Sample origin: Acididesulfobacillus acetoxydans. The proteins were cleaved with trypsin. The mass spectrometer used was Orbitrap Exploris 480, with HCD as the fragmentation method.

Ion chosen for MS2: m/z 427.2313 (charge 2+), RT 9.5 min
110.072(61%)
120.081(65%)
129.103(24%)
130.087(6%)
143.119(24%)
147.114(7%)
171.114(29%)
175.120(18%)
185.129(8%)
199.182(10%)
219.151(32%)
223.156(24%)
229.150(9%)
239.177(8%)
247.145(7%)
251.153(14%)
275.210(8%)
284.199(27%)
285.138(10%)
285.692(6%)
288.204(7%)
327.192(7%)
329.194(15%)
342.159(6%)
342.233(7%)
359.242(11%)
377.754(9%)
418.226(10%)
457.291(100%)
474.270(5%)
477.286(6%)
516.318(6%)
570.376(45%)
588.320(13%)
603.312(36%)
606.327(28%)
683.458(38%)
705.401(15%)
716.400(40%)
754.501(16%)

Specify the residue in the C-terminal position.
R, arginine.

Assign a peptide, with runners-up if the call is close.
  HLEDALR (very strong, 99%)

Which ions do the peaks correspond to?
y1: 175.12
y2: 288.20
y3: 359.24
y4: 474.27
y5: 603.31
y6: 716.40
b2: 251.15
a2: 223.16
parent-H2O(2+): 418.23
imm H: 110.07

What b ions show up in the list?
b2.

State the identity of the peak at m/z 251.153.
Assignment for m/z 251.153: b2, i.e. the first 2 residues (HL), charge 1+.

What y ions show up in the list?
y1, y2, y3, y4, y5 and y6.

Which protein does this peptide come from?
NADH-dependent phenylglyoxylate dehydrogenase subunit epsilon (DEACI_1091, A0A8S0W288), residues 127 to 133.